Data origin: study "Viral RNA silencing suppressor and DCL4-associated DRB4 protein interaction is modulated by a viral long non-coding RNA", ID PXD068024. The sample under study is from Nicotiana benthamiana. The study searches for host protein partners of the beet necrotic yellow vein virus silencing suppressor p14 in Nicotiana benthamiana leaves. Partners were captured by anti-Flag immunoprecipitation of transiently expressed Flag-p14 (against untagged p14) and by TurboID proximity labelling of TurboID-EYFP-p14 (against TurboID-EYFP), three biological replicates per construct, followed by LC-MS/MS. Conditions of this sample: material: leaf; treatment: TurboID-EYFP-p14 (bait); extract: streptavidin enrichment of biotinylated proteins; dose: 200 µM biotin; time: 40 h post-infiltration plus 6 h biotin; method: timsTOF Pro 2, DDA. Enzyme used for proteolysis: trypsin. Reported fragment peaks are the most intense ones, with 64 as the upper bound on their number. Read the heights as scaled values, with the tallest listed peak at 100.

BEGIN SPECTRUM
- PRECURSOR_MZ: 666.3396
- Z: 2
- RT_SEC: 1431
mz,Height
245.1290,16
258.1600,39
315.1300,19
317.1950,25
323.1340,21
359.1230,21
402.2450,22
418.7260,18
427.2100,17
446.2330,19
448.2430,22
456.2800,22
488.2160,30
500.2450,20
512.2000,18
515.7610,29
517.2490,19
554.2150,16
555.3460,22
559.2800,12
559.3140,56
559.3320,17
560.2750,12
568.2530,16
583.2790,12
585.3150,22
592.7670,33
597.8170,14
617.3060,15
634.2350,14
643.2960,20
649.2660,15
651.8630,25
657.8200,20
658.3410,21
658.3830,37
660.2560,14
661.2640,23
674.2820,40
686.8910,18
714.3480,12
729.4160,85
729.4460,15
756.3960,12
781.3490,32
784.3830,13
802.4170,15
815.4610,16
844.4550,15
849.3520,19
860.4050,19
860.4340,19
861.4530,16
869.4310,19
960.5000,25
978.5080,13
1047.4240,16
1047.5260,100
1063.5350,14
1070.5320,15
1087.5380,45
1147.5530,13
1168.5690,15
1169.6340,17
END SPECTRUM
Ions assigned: y3 317.20, y4 446.23, y5 559.31, y6 658.38, y7 729.42, y8 844.46, y10 1087.54, b2 245.13, b4 488.22, b6 674.28, y10-NH3 1070.53, precursor-NH3++ 657.82
Peptide candidates:
1. LMNEDAVLEAAR 99%
Mods: none | Elemental formula: C55H94N16O20S | Matched intensity: 28% | Backbone bonds with an ion: 7 of 11 | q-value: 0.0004 | Precursor neutral mass: 1330.665 Da | Stretches of unproven order: L1-M2, N3-E4, A10-R12